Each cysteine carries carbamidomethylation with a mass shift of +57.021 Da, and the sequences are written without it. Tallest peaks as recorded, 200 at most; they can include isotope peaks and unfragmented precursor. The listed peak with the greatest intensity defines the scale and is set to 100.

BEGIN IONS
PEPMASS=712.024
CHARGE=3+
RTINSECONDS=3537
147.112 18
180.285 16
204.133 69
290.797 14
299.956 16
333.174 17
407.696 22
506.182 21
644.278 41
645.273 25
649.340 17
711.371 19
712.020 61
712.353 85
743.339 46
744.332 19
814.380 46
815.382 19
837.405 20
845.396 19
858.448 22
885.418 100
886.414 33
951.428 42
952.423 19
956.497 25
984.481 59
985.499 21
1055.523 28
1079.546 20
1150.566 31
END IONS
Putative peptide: RGEWDVAAVAKNEFDLEGK
Estimated probability: 0.99
Competing matches: none
Modified residues: none
Calculated mass: 2133.0491 Da
Share of listed intensity explained: 81%
Bonds covered: 11 of 18
Source protein: Formate dehydrogenase (ASPBRDRAFT_132104, A0A1L9UBY3)
Residues: 202-220
Protein's organism: Aspergillus brasiliensis
Observed mass: 2133.050 Da
Stretches of unproven order: R1-D5, E13-L16
Assigned peaks: y1 at 147.112, y2 at 204.133, y3 at 333.174, b7++ at 407.696, b5 at 644.278, b12++ at 649.340, precursor+++ at 712.020, precursor+++ 13C at 712.353, b6 at 743.339, b7 at 814.380, b7 13C at 815.382, y7 at 837.405, b8 at 885.418, b8 13C at 886.414, y8 at 951.428, y8 13C at 952.423, a9 at 956.497, b9 at 984.481, b10 at 1055.523, y9 at 1079.546, y10 at 1150.566

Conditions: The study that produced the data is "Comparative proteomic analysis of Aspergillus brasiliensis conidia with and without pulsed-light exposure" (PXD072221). Material from Aspergillus brasiliensis CBS 101740 was analysed. Proteolysis was carried out with trypsin. Which instrument? Q Exactive HF.